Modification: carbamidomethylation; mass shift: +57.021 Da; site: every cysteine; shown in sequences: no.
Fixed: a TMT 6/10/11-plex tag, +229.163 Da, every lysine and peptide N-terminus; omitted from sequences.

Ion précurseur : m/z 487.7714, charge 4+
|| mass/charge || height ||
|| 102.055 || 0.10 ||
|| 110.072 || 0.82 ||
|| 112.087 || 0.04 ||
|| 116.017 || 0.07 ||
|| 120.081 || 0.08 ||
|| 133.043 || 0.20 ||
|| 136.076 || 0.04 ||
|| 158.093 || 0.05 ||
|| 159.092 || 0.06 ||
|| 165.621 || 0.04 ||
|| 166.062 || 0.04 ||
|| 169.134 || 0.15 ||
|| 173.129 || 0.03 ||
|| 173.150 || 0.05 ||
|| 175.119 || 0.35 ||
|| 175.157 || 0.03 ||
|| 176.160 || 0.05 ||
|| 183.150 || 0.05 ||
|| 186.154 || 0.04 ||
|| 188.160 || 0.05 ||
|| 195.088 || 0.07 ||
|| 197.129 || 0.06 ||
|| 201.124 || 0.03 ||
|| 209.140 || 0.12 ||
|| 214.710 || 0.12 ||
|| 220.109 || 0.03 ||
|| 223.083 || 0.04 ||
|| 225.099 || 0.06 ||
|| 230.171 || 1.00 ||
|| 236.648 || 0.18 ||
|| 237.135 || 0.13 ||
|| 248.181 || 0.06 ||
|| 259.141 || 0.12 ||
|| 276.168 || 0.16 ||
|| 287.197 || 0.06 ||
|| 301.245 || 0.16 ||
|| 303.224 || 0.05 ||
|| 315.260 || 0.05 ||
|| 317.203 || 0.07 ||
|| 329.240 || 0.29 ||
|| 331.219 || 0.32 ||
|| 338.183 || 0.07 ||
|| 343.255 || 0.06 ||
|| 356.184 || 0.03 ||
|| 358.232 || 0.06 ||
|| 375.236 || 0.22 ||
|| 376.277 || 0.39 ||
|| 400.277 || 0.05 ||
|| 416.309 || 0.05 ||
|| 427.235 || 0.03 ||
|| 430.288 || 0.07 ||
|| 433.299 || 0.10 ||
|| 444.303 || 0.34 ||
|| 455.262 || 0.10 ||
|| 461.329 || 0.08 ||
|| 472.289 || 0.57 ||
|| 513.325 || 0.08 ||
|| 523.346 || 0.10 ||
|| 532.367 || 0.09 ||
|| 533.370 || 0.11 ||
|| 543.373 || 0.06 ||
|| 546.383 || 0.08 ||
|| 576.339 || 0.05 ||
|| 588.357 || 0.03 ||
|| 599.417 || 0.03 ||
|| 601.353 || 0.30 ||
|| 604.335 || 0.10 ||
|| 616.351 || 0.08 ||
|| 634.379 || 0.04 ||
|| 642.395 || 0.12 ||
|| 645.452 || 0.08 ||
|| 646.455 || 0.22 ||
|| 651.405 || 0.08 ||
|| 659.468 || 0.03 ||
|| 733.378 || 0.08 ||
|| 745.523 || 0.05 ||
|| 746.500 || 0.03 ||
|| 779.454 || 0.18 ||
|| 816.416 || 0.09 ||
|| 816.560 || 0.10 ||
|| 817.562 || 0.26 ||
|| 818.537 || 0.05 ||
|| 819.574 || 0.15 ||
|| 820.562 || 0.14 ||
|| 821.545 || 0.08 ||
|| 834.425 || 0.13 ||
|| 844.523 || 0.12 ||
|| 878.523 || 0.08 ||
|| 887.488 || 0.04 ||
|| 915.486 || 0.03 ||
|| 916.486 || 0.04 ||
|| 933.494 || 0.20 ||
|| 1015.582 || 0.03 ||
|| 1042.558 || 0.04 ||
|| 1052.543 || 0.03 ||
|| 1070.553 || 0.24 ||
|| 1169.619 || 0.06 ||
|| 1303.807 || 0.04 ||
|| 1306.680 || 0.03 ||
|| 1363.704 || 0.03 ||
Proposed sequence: TLCETVHVHGLPVTR
Reliability: almost certain
Other possibilities: n/a
Mods: only the fixed ones; Molecular formula: C82[13C]4H143N24[15N]O24S; Calculated monoisotopic mass: 1947.0563 Da; Error: +0.1 ppm; Backbone bonds with an ion: 14 of 14; From protein: Paired amphipathic helix protein Sin3b (SIN3B, O75182); Location: 1136-1150; Taxon: Homo sapiens
Interpreted peaks:
- 102.06: imm. E
- 110.07: imm. H
- 112.09: imm. R-NH3
- 133.04: imm. C(cam)
- 158.09: y1-NH3+
- 169.13: internal-PV-CO
- 173.13: internal-TV-CO
- 175.12: y1+
- 195.09: internal-HG
- 197.13: internal-PV
- 201.12: internal-TV
- 209.14: internal-VH-CO
- 230.17: tag ion
- 236.65: y4++
- 237.14: internal-VH
- 259.14: y2-NH3+
- 276.17: y2+
- 303.22: a1+
- 331.22: b1+
- 338.18: internal-TVH
- 375.24: y3+
- 416.31: a2+
- 444.30: b2+
- 455.26: y4-NH3+
- 472.29: y4+
- 576.34: a3+
- 604.34: b3+
- 642.40: y6+
- 733.38: b4+
- 779.45: y7+
- 816.42: b5-H2O+
- 834.43: b5+
- 878.52: y8+
- 887.49: b14++
- 915.49: b6-H2O+
- 916.49: b6-H2O+ iso1
- 933.49: b6+
- 1015.58: y9+
- 1042.56: a7+
- 1052.54: b7-H2O+
- 1070.55: b7+
- 1169.62: b8+
- 1306.68: b9+
- 1363.70: b10+

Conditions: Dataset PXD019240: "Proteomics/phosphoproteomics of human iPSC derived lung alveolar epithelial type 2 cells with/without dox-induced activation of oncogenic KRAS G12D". Source organism: Homo sapiens. For digestion, trypsin was used. MS/MS acquired on Q Exactive HF-X. Fragments with a clear isotope pattern were recalculated as singly charged ions.